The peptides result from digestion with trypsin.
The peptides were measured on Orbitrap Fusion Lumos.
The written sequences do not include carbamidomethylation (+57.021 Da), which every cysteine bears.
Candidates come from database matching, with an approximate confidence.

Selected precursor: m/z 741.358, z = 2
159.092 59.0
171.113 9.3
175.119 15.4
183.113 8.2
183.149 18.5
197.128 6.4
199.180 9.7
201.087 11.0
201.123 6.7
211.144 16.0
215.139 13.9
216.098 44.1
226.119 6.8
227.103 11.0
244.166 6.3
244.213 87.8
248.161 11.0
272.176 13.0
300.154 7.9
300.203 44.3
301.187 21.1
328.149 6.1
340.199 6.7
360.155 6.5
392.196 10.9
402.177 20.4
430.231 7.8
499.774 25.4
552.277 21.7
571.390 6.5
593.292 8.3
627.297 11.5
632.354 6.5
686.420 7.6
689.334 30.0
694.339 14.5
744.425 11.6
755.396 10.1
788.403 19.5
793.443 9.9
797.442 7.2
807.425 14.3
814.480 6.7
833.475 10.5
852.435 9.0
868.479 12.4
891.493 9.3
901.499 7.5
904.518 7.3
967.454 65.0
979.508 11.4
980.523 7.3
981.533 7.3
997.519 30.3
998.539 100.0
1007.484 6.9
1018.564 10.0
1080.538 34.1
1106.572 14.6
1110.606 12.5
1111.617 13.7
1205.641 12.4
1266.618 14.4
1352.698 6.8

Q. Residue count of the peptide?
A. Number of residues: 12.

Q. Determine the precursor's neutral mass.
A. 1480.701 Da, the result of (m/z minus 1.00728) times 2.

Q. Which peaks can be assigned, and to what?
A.
967.45	y8+
159.09	Imm-W
216.10	b2+
1080.54	y9+
301.19	y3+
402.18	b3+
694.34	y6+
1266.62	y10+
807.43	y7+
593.29	y5+
430.23	y4+
244.17	y2+

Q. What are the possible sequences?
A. {"TNWICLTYEGPK": "99%"}

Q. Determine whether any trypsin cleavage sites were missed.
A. None present.

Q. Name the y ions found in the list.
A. y2, y3, y4, y5, y6, y7, y8, y9 and y10.

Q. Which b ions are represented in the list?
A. b2 and b3.